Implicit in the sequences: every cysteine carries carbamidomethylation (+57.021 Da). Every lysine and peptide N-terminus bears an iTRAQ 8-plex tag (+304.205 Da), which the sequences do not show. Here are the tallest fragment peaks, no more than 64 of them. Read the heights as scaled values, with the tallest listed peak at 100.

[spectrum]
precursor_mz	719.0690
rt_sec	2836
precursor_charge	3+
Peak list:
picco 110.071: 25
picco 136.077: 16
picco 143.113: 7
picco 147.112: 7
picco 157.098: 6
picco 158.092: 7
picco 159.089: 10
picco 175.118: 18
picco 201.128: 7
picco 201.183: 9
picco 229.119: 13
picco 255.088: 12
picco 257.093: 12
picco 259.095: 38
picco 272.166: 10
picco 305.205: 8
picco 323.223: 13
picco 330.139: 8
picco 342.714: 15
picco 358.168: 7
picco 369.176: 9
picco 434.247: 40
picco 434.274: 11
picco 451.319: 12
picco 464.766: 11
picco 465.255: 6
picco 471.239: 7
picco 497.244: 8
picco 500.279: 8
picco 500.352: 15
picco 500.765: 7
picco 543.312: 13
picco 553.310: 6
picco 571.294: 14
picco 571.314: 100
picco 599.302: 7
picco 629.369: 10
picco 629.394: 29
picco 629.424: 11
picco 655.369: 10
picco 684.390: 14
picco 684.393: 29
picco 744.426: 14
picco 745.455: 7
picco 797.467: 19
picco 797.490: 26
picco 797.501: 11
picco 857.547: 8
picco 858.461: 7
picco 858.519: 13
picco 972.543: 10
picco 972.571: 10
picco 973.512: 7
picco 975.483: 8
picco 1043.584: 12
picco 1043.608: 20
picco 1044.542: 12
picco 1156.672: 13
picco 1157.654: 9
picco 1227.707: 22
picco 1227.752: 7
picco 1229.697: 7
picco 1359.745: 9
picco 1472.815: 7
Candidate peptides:
- EHLLMALADLDELLVR (99%)
Modifications: only the fixed ones
Elemental formula: C89[13C]7H163N24[15N]O28S
Monoisotopic mass: 2154.2025 Da
Share of listed intensity explained: 46%
Organism: Felis catus
Measured neutral mass: 2154.185 Da
Assignments: 571.314 -> b2; 434.247 -> b1; 629.394 -> y5; 684.393 -> b3; 797.490 -> b4; 110.071 -> H immonium; 1227.707 -> y11; 175.118 -> y1; 500.352 -> y4; 744.426 -> y6; 229.119 -> internal DL; 543.312 -> a2; 1156.672 -> y10; 1043.584 -> y9; 464.766 -> b5++; 972.543 -> y8; 500.279 -> b6++; 158.092 -> y1-NH3; 553.310 -> b2-H2O

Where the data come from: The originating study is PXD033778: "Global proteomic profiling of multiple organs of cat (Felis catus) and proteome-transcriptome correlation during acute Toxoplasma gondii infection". Sample: Felis catus. The sample: time: 7 days post-infection. The digesting enzyme was trypsin. Data were collected on TripleTOF 5600.